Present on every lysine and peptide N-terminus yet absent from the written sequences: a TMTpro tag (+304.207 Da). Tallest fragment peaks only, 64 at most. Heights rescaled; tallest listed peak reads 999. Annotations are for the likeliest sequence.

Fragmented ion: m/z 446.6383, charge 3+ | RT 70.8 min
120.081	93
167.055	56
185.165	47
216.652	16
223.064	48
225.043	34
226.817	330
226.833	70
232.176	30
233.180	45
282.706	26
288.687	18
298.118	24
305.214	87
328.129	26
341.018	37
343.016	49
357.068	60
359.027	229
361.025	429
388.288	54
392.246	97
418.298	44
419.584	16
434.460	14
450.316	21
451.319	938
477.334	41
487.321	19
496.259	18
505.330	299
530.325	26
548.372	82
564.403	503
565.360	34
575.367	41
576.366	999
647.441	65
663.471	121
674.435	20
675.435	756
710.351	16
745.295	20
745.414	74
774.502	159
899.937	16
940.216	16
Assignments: 451.319 (y1 +K); 564.403 (y2 +I); 282.706 (y2²⁺); 663.471 (y3 +V); 392.246 (b1 +S); 505.330 (b2 +L); 576.366 (b3 +A); 675.435 (b4 +V); 774.502 (b5 +V); 487.321 (b2-H2O); 477.334 (a2); 548.372 (a3); 647.441 (a4); 305.214 (intact tag)
Peptide call: SLAVVIK
Certainty: 0.65
Other candidates: SLAVVLK (prob. 0.35)
Neutral mass: 1336.893 Da

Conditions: Proteins were digested with trypsin. Note that the instrument was Orbitrap Fusion Lumos.